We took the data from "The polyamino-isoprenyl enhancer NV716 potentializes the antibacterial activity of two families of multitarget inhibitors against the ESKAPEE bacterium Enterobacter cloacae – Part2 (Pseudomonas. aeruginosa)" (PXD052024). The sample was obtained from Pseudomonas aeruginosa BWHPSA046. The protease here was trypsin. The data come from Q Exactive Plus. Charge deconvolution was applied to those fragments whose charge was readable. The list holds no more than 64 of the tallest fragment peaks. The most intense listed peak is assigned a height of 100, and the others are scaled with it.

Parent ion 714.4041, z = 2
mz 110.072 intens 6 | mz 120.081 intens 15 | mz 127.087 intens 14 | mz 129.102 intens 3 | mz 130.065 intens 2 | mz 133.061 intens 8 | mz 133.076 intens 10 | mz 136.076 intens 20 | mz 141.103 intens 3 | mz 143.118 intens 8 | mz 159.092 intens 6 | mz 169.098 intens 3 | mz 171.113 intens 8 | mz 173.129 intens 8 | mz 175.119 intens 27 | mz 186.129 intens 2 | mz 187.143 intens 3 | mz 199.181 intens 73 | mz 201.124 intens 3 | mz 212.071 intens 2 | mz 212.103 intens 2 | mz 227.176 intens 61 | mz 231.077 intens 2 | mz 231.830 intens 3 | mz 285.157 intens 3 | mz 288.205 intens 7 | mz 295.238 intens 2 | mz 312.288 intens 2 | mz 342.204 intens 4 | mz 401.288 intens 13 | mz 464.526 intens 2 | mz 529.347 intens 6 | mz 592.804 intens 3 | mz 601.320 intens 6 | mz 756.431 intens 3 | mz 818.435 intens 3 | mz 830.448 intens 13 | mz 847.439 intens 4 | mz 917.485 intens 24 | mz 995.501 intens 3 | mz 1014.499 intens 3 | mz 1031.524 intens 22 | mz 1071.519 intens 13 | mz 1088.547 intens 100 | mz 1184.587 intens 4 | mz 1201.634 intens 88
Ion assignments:
175.119 → y1
288.205 → y2
401.288 → y3
529.347 → y4
830.448 → y6
917.485 → y7
1031.524 → y8
1088.547 → y9
1201.634 → y10
601.320 → y10++
227.176 → b2
1014.499 → y8-NH3
1071.519 → y9-NH3
592.804 → y10-NH3++
199.181 → a2
143.118 → int(LG-CO)
171.113 → int(LG)
285.157 → int(LGN)
159.092 → Imm-W
Likeliest peptide: LLLGNSDWQLIR (prob. 0.99)
Formula: C65H106N18O18
Explained intensity: 78%
Backbone bonds with an ion: 9 of 11
Observed mass: 1426.794 Da
Order not shown by the fragments: D7-W8